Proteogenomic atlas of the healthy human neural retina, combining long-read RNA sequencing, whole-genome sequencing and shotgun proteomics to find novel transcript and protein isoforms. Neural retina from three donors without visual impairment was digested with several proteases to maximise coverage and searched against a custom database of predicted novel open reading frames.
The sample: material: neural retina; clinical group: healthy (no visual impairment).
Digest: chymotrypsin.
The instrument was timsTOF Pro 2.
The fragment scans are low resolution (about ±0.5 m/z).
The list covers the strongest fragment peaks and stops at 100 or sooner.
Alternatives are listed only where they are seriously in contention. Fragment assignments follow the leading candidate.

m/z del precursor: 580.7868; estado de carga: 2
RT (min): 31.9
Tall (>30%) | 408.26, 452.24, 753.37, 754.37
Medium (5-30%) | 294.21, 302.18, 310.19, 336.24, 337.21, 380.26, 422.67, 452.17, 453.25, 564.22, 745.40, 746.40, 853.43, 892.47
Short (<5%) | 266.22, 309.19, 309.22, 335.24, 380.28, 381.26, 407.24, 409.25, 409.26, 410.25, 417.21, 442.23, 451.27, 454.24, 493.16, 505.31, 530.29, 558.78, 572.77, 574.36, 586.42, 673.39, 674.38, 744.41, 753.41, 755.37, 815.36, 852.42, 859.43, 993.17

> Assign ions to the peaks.
302.18 [y2] | 417.21 [y3] | 753.37 [y7] | 852.42 [y8] | 309.22 [b4] | 408.26 [b5] | 505.31 [b6] | 673.39 [b8] | 744.41 [b9] | 859.43 [b10] | 380.26 [a5] | 574.36 [a7] | 409.25 [b5 isotope]

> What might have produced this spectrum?
GGPPVPPAADPW (very strong)

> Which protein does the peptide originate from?
Epsin-1 (EPN1, Q9Y6I3), residues 297 to 308.

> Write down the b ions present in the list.
b4, b5, b6, b8, b9 and b10.

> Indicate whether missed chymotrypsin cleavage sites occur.
None.

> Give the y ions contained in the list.
y2, y3, y7 and y8.